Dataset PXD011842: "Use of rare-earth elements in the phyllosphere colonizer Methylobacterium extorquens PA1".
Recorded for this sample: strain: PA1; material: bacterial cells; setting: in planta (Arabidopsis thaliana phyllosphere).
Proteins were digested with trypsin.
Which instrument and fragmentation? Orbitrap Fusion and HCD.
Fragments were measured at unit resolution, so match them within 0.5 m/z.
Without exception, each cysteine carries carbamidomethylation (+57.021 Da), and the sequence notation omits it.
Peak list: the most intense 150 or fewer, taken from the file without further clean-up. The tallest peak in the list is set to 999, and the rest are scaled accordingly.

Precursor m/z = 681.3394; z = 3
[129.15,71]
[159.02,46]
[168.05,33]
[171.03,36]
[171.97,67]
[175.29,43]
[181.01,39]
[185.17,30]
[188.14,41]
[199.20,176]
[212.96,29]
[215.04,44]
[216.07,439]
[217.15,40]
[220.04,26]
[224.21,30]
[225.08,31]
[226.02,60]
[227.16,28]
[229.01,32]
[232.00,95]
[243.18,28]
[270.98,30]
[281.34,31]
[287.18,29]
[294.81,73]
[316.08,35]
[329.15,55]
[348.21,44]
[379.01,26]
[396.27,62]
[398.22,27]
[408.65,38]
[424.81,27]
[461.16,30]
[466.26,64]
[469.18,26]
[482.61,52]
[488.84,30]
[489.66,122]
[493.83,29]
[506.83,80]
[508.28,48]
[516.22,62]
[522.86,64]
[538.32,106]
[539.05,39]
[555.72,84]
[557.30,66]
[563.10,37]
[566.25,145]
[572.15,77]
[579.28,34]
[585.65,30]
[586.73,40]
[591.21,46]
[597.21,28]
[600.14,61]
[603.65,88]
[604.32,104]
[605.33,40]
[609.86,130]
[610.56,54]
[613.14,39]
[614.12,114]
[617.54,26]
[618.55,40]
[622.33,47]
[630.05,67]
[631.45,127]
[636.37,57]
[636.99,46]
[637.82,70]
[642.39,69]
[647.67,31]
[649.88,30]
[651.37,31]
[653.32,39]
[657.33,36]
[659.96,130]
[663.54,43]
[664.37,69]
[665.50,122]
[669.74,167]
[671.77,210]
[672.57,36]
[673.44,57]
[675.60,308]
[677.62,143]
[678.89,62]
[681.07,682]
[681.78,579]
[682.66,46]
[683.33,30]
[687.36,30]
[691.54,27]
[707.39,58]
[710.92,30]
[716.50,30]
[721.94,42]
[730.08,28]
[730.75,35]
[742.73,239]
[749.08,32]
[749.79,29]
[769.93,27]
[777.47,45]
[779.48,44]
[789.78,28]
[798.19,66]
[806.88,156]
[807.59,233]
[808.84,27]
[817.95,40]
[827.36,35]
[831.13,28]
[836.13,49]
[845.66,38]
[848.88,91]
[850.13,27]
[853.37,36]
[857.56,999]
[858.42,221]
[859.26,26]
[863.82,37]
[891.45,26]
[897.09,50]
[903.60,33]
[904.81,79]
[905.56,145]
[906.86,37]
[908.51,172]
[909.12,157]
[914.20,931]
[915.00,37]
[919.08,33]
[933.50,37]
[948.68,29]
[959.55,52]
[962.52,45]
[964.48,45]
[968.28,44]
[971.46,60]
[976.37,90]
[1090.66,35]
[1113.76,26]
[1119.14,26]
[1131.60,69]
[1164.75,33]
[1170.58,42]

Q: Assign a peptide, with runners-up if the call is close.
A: TNITEEQLHNAPEFSRR (confidence 0.99)

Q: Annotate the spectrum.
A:
- 199.20: b2-NH3+
- 216.07: b2+
- 329.15: b3+
- 538.32: y13+++
- 609.86: y15+++
- 614.12: y10++
- 675.60: p-H2O+++
- 742.73: y12++
- 806.88: y13++
- 848.88: y14-NH3++ or y14-H2O++
- 857.56: y14++
- 914.20: y15++
- 976.37: y8+

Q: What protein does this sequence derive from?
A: PRC-barrel domain protein (TK0001_5058, A0A1P8QJI8), residues 84 to 100; number of other genes with the same peptide: 1.

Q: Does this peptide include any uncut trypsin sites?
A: n = 1; after R16.

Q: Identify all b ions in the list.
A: b2 and b3.